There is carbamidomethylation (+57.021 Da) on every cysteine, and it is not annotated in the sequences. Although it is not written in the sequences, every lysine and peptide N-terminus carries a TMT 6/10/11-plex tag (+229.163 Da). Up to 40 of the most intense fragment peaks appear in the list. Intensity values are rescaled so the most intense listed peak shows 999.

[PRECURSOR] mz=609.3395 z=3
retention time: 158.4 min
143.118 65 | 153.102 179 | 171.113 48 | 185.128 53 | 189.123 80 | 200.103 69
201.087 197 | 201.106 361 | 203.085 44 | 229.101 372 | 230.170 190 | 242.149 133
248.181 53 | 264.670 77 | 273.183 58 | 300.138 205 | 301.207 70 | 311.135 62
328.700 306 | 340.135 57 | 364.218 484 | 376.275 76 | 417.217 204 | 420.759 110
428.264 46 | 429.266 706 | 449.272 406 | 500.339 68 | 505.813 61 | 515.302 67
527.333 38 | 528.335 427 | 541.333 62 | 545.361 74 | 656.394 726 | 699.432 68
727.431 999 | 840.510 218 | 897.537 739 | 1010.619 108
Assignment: AQVQALGLAEAQPMAV [high]
Share of listed intensity explained: 73%; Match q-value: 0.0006; Protein match: Protein PML (PML, P29590); Species: Homo sapiens; Specificity: one end was not made by the enzyme; Residues the ladder does not order: A9-Q12, P13-M14, A15-V16
Fragment assignments: y2 = 189.123 | y4 = 417.217 | b1 = 301.207 | b2 = 429.266 | b3 = 528.335 | b4 = 656.394 | b5 = 727.431 | b6 = 840.510 | b7 = 897.537 | b8 = 1010.619 | y2-18 = 171.113 | a3 = 500.339 | a5 = 699.432 | internal AL = 185.128 | internal QA = 200.103 | internal AE = 201.087 | internal PM-28 = 201.106 | internal MA = 203.085 | internal PM = 229.101 | internal ALG = 242.149 | internal PMA = 300.138 | cleaved tag = 230.170

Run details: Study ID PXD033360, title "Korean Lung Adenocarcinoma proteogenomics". Sample: Homo sapiens. Sample conditions: material: lung tissue; clinical group: never-smoker lung adenocarcinoma without EGFR or ALK alteration; extract: tryptic peptides, high-pH reversed-phase fraction, global proteome; fraction: 12. For digestion, trypsin was used. The measurements used Q Exactive as the mass spectrometer and HCD for fragmentation.